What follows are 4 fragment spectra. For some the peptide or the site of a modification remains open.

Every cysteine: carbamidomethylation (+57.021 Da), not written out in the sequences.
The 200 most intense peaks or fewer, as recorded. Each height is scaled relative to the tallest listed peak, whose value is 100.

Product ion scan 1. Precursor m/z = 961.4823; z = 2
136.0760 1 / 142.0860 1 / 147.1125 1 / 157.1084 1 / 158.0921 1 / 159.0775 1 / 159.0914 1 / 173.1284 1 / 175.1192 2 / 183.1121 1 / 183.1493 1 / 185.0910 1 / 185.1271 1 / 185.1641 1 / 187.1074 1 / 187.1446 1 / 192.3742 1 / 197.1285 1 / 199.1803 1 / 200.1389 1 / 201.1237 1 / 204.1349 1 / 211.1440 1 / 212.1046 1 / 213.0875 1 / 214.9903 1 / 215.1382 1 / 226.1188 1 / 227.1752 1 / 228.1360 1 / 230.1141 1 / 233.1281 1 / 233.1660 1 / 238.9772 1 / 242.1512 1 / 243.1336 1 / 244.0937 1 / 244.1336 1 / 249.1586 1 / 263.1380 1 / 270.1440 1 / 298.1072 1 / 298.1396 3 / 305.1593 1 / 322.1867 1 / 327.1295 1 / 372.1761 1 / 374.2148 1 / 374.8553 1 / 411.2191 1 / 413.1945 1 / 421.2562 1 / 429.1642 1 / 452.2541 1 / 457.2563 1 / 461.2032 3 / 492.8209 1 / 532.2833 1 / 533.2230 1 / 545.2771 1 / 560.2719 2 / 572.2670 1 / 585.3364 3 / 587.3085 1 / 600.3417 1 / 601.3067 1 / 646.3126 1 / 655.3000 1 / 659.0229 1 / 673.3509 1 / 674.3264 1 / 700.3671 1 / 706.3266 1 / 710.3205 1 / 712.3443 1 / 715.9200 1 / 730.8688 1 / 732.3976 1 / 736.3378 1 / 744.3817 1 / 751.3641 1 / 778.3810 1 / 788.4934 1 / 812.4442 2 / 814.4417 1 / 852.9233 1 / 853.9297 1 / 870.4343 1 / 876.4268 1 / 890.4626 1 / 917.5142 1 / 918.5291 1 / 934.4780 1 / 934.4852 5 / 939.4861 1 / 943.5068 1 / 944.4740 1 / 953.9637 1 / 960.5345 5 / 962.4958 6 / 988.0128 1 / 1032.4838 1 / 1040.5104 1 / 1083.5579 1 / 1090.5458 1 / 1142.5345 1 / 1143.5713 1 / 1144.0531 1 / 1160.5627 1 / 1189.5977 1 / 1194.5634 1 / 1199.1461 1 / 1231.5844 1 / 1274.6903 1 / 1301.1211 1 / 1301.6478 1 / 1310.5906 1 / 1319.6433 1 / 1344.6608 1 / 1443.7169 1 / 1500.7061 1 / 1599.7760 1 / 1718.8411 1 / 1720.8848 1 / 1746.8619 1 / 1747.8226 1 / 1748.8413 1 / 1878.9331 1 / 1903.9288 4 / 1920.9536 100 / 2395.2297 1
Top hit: none found

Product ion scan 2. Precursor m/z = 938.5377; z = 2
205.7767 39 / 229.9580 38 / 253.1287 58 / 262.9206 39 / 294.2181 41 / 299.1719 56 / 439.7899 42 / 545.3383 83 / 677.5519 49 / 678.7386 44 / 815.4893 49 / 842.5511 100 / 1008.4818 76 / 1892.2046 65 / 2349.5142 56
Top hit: no confident match

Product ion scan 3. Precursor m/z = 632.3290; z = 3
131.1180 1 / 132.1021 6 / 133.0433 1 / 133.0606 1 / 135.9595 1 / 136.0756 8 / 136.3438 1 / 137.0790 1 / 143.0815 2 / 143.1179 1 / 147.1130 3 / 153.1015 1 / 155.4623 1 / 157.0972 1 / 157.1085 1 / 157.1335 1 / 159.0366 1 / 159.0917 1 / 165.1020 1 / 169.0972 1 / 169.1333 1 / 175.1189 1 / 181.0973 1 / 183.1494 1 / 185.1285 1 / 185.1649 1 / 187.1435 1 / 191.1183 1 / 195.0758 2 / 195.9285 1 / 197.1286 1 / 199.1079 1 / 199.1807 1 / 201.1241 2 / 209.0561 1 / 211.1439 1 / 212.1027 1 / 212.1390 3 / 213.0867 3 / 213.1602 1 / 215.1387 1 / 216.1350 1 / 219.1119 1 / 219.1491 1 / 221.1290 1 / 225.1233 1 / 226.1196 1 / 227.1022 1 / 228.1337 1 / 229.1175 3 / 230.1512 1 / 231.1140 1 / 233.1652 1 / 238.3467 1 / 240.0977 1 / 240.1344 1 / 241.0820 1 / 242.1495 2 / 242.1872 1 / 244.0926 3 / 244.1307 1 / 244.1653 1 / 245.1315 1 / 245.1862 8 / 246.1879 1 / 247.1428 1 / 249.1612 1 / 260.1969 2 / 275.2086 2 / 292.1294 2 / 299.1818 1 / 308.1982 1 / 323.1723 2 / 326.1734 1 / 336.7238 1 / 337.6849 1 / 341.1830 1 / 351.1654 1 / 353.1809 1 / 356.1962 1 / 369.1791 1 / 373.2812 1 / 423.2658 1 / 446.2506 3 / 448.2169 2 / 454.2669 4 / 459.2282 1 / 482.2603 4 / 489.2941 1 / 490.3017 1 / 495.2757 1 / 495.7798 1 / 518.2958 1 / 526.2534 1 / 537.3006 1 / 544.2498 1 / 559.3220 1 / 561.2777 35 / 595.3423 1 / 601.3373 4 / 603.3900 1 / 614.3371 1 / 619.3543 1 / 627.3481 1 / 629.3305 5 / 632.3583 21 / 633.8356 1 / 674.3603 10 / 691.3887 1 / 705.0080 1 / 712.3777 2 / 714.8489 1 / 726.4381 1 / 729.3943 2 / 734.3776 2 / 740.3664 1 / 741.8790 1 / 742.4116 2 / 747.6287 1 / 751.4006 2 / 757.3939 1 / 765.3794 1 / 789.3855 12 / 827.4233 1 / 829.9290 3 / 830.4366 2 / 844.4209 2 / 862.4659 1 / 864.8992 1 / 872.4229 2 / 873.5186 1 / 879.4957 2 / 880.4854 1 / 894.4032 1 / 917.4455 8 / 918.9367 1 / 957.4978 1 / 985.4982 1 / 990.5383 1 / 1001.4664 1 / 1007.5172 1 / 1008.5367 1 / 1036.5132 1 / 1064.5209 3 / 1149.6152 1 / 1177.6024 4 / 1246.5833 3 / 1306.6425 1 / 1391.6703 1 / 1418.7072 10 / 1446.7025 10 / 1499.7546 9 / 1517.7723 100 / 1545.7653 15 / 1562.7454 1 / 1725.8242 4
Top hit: not identified

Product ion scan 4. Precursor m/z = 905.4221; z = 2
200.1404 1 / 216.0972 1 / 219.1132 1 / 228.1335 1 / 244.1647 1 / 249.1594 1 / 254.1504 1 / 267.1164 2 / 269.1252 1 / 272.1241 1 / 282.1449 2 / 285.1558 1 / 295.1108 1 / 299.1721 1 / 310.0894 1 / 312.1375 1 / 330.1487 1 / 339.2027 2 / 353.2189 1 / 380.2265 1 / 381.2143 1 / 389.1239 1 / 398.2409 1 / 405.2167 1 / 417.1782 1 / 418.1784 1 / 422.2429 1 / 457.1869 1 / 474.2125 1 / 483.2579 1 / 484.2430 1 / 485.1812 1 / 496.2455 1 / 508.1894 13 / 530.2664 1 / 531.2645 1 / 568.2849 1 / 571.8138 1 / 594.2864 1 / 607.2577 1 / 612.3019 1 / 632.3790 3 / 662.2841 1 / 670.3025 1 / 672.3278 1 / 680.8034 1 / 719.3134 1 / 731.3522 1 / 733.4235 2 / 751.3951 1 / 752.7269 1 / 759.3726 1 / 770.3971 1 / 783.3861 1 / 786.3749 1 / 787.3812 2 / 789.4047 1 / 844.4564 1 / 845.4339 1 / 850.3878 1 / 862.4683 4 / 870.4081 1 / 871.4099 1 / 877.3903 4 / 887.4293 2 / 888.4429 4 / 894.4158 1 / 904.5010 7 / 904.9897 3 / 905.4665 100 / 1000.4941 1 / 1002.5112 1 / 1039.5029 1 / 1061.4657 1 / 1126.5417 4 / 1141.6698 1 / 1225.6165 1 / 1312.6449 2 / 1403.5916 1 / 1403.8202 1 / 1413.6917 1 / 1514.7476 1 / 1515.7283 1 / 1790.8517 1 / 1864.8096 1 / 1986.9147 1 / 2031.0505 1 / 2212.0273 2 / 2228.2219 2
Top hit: unassigned

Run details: Sampled organism(s): Nematostella vectensis. Protein digestion was performed with trypsin. What were the spectra measured on? Q Exactive. Processing: isotope clusters collapsed and converted to charge 1; other peaks left as measured.